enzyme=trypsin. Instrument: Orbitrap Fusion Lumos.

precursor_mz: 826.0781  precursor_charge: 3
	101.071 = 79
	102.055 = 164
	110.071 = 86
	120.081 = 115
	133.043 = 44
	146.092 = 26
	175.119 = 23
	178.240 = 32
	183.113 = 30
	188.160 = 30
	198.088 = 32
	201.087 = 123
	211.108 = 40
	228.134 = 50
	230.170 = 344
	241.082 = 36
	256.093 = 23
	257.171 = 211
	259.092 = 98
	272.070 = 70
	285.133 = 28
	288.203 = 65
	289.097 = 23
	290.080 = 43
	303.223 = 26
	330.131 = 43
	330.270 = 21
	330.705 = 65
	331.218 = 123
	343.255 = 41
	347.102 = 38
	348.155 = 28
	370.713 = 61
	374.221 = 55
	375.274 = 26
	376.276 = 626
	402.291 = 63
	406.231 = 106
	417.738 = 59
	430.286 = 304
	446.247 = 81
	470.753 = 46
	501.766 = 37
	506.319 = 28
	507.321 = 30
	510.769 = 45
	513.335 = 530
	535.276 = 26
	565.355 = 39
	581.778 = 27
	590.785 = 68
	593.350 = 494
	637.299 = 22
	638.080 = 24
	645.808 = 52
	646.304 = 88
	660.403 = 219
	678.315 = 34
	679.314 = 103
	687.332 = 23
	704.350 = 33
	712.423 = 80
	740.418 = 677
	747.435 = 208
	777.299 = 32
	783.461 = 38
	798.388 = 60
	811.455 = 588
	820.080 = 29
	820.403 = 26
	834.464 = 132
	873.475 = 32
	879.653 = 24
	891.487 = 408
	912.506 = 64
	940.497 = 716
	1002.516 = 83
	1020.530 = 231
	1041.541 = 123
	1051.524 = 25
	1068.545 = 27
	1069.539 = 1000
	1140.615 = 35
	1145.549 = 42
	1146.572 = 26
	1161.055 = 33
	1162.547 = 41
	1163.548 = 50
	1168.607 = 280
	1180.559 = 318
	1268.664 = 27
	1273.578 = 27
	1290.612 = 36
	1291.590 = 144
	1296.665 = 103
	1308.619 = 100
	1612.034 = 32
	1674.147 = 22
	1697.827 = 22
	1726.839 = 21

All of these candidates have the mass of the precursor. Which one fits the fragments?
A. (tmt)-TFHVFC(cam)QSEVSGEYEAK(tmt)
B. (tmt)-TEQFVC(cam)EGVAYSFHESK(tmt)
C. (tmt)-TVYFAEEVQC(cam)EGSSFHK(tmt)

Result: C, (tmt)-TVYFAEEVQC(cam)EGSSFHK(tmt). How many b and y ions does each candidate match? 2 for A, 5 for B and 26 for C.

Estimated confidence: 99%
Peak identities:
- imm. Q, 101.071
- imm. E, 102.055
- imm. H, 110.071
- imm. F, 120.081
- imm. C(cam), 133.043
- int. AE, 201.087
- int. VQ, 228.134
- cleaved tag, 230.170
- int. EE-H2O, 241.082
- y2^2, 257.171
- int. EE, 259.092
- int. C(cam)E-H2O, 272.070
- int. FH, 285.133
- int. QC(cam), 289.097
- int. C(cam)E, 290.080
- a1, 303.223
- int. AEE, 330.131
- y3^2, 330.705
- b1, 331.218
- int. C(cam)EG, 347.102
- int. FAE, 348.155
- y4^2, 374.221
- y1, 376.276
- a2, 402.291
- y5^2, 417.738
- b2, 430.286
- y6^2, 446.247
- y7-H2O^2, 501.766
- y7^2, 510.769
- y2, 513.335
- a3, 565.355
- y8-H2O^2, 581.778
- y8^2, 590.785
- b3, 593.350
- y9-H2O^2, 645.808
- y9-NH3^2, 646.304
- y3, 660.403
- y10^2, 704.350
- a4, 712.423
- b4, 740.418
- y4, 747.435
- a5, 783.461
- b5, 811.455
- precursor-H2O^3, 820.080
- precursor-NH3^3, 820.403
- y5, 834.464
- y6-H2O, 873.475
- y6, 891.487
- a6, 912.506
- b6, 940.497
- y7-H2O, 1002.516
- y7, 1020.530
- a7, 1041.541
- b7-H2O, 1051.524
- b7, 1069.539
- a8, 1140.615
- y8-H2O, 1162.547
- y8-H2O M+1, 1163.548
- b8, 1168.607
- y8, 1180.559
- a9, 1268.664
- y9-H2O, 1290.612
- y9-NH3, 1291.590
- b9, 1296.665
- y9, 1308.619